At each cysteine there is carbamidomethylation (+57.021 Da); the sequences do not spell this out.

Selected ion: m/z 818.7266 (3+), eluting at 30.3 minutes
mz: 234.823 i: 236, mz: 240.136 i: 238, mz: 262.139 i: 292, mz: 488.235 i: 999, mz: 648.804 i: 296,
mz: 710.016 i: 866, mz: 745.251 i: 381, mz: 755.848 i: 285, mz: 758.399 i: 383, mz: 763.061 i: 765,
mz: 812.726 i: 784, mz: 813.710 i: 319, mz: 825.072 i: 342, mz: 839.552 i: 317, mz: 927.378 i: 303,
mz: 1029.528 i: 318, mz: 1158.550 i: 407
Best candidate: [Gln->pyro-Glu]-QVEKNDDDQKIEQDGIKPEDK, probability 90%
Molecular formula: C102H164N28O42; Calculated monoisotopic mass: 2453.1558 Da; Error: +0.9 ppm; Intensity explained: 45%; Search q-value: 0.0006; Source protein: Neuromodulin (GAP43, P17677); Species: Homo sapiens; Measured neutral mass: 2453.158 Da; Order not shown by the fragments: Q1-D8, Q9-I11, Q13-K17, P18-E19, D20-K21
Fragment assignments:
mz: 234.823 i: 236 ann: unknown, mz: 240.136 i: 238 ann: unknown, mz: 262.139 i: 292 ann: y2+, mz: 488.235 i: 999 ann: y4+, mz: 648.804 i: 296 ann: b11++,
mz: 710.016 i: 866 ann: unknown, mz: 745.251 i: 381 ann: unknown, mz: 755.848 i: 285 ann: unknown, mz: 758.399 i: 383 ann: unknown, mz: 763.061 i: 765 ann: unknown,
mz: 812.726 i: 784 ann: prec-H2O+++, mz: 813.710 i: 319 ann: unknown, mz: 825.072 i: 342 ann: unknown, mz: 839.552 i: 317 ann: unknown, mz: 927.378 i: 303 ann: b8+,
mz: 1029.528 i: 318 ann: y9+, mz: 1158.550 i: 407 ann: y10+

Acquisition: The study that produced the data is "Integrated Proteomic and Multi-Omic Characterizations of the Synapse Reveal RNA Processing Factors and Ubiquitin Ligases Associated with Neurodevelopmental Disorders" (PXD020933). Organisms in this study: Homo sapiens and Mus musculus. Enzymatic digestion was performed using trypsin. Instrument used: Q Exactive. Fragmentation used: HCD.